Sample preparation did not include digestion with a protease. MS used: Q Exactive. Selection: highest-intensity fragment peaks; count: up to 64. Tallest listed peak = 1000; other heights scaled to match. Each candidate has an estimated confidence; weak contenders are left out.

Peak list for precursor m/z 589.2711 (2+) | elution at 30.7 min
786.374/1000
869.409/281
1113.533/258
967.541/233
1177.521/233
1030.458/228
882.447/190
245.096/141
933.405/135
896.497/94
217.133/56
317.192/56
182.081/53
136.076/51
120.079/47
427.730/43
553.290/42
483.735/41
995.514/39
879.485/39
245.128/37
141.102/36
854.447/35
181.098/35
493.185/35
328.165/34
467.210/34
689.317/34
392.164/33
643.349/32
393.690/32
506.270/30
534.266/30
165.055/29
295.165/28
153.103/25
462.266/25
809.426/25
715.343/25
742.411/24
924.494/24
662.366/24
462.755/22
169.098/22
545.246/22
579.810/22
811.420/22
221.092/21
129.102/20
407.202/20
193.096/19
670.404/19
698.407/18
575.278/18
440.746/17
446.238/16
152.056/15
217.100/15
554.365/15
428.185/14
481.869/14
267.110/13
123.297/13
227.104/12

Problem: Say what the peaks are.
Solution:
- 317.192: y3+
- 446.238: y4+
- 575.278: y5+
- 689.317: y6+
- 786.374: y7+
- 393.690: y7++
- 933.405: y8+
- 467.210: y8++
- 1030.458: y9+
- 245.128: b2+
- 392.164: b3+
- 869.409: y8-CH4SO+
- 328.165: b3-CH4SO+
- 217.133: a2+
- 120.079: imm. F

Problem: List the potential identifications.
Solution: {"FPM[+15.9949]PNEEARA": 0.99}
Probable second peptide in the scan: APEHVKGYIY, charge 2, m/z 588.81; its peaks: b2+ 169.098, y1+ 182.081, y2+ 295.165, b5+ 534.266, y5+ 643.349, b6+ 662.366, y6+ 742.411, b8+ 882.447